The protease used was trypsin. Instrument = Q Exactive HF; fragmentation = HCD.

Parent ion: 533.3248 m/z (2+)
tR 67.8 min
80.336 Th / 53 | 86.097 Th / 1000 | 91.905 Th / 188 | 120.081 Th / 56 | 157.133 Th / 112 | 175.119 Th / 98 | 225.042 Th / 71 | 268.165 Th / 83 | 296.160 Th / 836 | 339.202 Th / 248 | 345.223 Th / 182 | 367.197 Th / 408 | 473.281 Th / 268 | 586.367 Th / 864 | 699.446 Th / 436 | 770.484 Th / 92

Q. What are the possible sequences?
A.
1) (pyro)-QALAILQGLR [99%]

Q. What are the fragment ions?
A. 86.097 L/I immonium | 586.367 y5 | 296.160 b3 | 699.446 y6 | 367.197 b4 | 473.281 y4 | 339.202 a4 | 345.223 y3 | 175.119 y1 | 770.484 y7 | 268.165 a3

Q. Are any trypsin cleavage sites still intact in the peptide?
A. No missed cleavages.

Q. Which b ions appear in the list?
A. b3 and b4.

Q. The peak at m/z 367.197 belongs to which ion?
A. m/z 367.197 is assigned as b4, that is, the first 4 residues (QALA), charge 1+.